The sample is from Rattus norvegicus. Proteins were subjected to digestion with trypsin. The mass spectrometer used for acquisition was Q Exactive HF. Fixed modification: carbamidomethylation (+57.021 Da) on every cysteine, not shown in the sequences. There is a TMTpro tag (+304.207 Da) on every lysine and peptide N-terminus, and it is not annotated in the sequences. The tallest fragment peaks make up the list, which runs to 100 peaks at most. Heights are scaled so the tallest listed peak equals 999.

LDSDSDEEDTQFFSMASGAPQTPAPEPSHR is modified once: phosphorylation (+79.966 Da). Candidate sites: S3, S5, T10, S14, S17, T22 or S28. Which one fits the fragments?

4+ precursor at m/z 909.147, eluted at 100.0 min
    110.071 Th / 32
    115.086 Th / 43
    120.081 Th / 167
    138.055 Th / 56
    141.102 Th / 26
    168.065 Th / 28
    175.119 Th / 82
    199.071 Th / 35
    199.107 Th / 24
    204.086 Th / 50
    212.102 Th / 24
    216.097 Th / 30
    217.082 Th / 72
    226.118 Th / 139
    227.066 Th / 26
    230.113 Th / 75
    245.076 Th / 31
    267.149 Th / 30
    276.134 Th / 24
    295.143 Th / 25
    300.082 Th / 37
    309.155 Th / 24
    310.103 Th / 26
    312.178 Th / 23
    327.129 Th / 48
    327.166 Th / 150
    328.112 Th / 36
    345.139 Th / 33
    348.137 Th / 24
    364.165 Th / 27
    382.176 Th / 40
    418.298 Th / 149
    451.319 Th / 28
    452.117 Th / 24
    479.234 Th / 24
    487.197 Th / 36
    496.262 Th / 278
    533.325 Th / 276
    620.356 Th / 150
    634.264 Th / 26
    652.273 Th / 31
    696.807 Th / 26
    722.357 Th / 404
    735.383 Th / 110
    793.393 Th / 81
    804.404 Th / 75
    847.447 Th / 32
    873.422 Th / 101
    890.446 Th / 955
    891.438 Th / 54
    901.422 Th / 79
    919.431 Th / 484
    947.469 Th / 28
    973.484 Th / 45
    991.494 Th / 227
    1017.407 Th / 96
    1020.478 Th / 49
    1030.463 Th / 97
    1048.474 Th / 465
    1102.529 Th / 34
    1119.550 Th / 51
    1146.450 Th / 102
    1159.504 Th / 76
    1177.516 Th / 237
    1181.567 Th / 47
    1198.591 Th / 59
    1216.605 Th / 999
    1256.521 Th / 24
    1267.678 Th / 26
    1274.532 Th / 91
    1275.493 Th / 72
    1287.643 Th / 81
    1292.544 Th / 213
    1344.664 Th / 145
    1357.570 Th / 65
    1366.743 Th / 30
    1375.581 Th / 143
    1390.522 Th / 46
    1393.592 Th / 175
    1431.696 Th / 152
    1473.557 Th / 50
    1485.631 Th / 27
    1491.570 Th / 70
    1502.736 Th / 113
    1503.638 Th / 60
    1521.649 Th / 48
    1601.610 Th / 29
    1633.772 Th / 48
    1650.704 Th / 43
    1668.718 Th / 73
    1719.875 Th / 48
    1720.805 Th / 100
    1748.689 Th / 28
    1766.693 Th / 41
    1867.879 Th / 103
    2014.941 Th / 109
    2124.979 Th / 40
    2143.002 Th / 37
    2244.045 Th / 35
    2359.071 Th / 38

The site turns out to be S5: LDSDS(+79.97)DEEDTQFFSMASGAPQTPAPEPSHR. ion(s): b3 at 620.356 and b4 at 735.383 | fits: S5 | does not fit: S3. The observation of b6 at 1017.407, b7 at 1146.450 and b8 at 1275.493 is consistent with S5 and inconsistent with T10. Placement on S5 fits b7 at 1146.450, y18 at 1867.879 and y19 at 2014.941; placement on S14 does not.

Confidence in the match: 0.99
Assigned peaks: 175.119 y1, 312.178 y2, 496.262 y4, 722.357 y6, 793.393 y7, 890.446 y8, 991.494 y9, 1119.550 y10, 1216.605 y11, 1287.643 y12, 1344.664 y13, 1431.696 y14, 1502.736 y15, 1633.772 y16, 1720.805 y17, 1867.879 y18, 2014.941 y19, 2143.002 y20, 2244.045 y21, 2359.071 y22, 418.298 b1, 533.325 b2, 620.356 b3, 735.383 b4, 1017.407 b6, 1146.450 b7, 1275.493 b8, 1390.522 b9, 1491.570 b10, 1766.693 b12, 479.234 y4-NH3, 873.422 y8-NH3, 973.484 y9-H2O, 1102.529 y10-NH3, 1198.591 y11-H2O, 2124.979 y20-H2O, 804.404 b5-H3PO4, 919.431 b6-H3PO4, 1048.474 b7-H3PO4, 1177.516 b8-H3PO4, 1292.544 b9-H3PO4, 1393.592 b10-H3PO4, 1473.557 b10-H2O, 1521.649 b11-H3PO4, 1601.610 b11-H2O, 1668.718 b12-H3PO4, 1748.689 b12-H2O, 199.071 internal-DT-H2O, 199.107 internal-TP, 212.102 internal-TQ-H2O, 216.097 internal-ASG, 217.082 internal-DT, 226.118 internal-PQ, 227.066 internal-DE-H2O, 230.113 internal-TQ, 245.076 internal-DE, 267.149 internal-FF-CO, 276.134 internal-QF, 295.143 internal-FF, 309.155 internal-PQT-H2O, 327.129 internal-DTQ-H2O, 327.166 internal-PQT, 345.139 internal-DTQ, 364.165 internal-FFS-H2O, 382.176 internal-FFS, 110.071 immonium H, 120.081 immonium F